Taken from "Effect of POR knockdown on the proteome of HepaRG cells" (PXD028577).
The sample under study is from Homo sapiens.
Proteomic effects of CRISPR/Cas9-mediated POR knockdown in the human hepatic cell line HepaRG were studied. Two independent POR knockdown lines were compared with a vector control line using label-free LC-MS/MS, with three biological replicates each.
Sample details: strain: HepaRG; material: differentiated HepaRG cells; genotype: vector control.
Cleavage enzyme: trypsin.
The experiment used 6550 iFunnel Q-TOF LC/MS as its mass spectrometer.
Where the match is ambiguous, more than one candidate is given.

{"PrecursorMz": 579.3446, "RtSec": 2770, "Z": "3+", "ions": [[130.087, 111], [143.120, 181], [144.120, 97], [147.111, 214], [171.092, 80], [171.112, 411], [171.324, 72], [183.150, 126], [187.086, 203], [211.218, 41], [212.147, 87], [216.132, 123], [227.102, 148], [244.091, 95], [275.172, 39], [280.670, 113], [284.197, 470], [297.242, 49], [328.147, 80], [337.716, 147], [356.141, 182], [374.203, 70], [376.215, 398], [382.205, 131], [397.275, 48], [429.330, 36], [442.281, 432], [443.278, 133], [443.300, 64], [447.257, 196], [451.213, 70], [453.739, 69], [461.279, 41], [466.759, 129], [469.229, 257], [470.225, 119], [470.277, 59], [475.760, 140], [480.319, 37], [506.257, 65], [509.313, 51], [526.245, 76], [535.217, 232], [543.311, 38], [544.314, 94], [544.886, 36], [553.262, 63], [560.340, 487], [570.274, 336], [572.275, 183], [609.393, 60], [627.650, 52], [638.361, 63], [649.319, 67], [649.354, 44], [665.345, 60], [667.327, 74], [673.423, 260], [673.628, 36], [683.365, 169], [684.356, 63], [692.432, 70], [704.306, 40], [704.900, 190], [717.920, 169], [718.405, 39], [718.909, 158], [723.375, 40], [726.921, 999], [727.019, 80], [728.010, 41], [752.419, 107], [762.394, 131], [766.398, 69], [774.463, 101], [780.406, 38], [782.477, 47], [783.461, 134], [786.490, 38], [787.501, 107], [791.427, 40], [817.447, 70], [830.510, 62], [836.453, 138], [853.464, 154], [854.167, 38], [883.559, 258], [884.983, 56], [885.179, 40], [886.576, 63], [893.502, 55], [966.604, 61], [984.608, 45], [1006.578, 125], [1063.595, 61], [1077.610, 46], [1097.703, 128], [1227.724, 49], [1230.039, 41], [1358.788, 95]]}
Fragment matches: 147.111 is y1 | 275.172 is y2 | 376.215 is y3 | 447.257 is y4 | 560.340 is y5 | 280.670 is y5²⁺ | 673.423 is y6 | 883.559 is y8 | 442.281 is y8²⁺ | 984.608 is y9 | 1097.703 is y10 | 726.921 is y13²⁺ | 783.461 is y14²⁺ | 171.112 is b2 | 284.197 is b3 | 752.419 is b7 | 853.464 is b8 | 1063.595 is b10 | 130.087 is y1-NH3 | 543.311 is y5-NH3 | 966.604 is y9-H2O | 717.920 is y13-H2O²⁺ | 718.405 is y13-NH3²⁺ | 774.463 is y14-H2O²⁺ | 143.120 is a2 | 227.102 is int(PE) | 469.229 is int(LPEE) | 570.274 is int(PEELT) | 609.393 is int(PLILAT) | 667.327 is int(PEELTP)
Likeliest peptide: GLLPEELTPLILATQK (very high, 99%)
Modified residues: none | Elemental formula: C80H138N18O24 | Calculated mass: 1735.0131 Da | Protein: Electron transfer flavoprotein subunit alpha, mitochondrial (ETFA, P13804) | Residues: 86-101 | Species: Homo sapiens | Residues the ladder does not order: G1-L2, P4-E6, P9-L10